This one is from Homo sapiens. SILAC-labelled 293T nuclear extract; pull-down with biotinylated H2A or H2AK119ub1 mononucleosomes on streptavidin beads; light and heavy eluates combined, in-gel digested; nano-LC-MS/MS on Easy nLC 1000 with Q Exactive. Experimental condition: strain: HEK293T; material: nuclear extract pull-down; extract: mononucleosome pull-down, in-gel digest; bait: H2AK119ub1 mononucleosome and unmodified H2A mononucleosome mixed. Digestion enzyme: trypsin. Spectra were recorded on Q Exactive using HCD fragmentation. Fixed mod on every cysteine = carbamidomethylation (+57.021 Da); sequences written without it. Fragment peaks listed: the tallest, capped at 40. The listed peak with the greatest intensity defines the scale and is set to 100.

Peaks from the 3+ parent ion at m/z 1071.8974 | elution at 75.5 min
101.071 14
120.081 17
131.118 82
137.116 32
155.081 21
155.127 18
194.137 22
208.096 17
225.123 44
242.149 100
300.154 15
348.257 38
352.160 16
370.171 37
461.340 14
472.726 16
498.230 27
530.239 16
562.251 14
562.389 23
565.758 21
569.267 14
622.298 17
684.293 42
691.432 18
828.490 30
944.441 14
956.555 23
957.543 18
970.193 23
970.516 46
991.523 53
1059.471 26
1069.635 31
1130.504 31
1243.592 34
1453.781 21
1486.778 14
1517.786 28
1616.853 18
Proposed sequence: IQPGSQQADFLDALIVSM[Oxidation]DVIQHETIGK[Label:13C(6)15N(2)]K[Label:13C(6)15N(2)] - highly likely
Modified residues: oxidation on M18, a heavy SILAC label on K28 and a heavy SILAC label on K29
Formula: C128[13C]12H229N33[15N]4O46S
Theoretical neutral mass: 3212.6722 Da
Cleavages seen: 12 of 28
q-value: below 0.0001
Labelled peaks: 155.127 [y1] | 348.257 [y3] | 461.340 [y4] | 562.389 [y5] | 691.432 [y6] | 828.490 [y7] | 956.555 [y8] | 1069.635 [y9] | 1517.786 [y13] | 1616.853 [y14] | 957.543 [y17(2+)] | 1486.778 [y27(2+)] | 242.149 [b2] | 137.116 [y1-H2O] | 225.123 [b2-NH3] | 300.154 [internal LDA] | 370.171 [internal QPGS] | 498.230 [internal PGSQQ] | 569.267 [internal PGSQQA] | 101.071 [imm. Q] | 120.081 [imm. F]